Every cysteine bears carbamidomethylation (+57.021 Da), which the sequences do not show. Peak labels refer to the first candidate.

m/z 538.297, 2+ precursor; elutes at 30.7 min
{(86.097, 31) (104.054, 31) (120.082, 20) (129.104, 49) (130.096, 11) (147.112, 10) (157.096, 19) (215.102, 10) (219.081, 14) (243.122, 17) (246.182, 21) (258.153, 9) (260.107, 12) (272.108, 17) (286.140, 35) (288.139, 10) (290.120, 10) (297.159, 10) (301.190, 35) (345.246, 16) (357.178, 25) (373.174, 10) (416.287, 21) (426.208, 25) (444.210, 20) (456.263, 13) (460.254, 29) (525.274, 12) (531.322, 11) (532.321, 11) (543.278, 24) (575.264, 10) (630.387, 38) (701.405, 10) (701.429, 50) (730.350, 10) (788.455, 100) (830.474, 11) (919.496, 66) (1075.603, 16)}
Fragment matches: y1+ +K 147.112, y2+ +V 246.182, y3+ +V 345.246, y4+ +A 416.287, y5+ +D 531.322, y6+ +V 630.387, y7+ +A 701.429, y8+ +S 788.455, y9+ +M 919.496, y9++ 460.254, b2+ +GV 157.096, b3+ +M 288.139, a2+ 129.104, int(VD) 215.102, int(MS) 219.081, int(MSA-H2O) 272.108, int(AVD) 286.140, int(MSA) 290.120, int(AVDA) 357.178, int(SAVD) 373.174, immonium M 104.054
Top hit: GVMSAVDAVVK [very high, 99%]
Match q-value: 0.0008
Protein: 60 kDa heat shock protein, mitochondrial (HSPD1_1, A0A094ZZQ1)
Position in protein: 141-151
Organism: Schistosoma haematobium
Measured neutral mass: 1074.579 Da
Stretches of unproven order: G1-V2

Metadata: The sample originates from Schistosoma haematobium. The sample: run type: fraction series; strain: Egyptian strain; extract: OFFGEL fraction, trypsin digest; fraction: 11. Proteins were cut into peptides with trypsin. Spectra were acquired on TripleTOF 5600.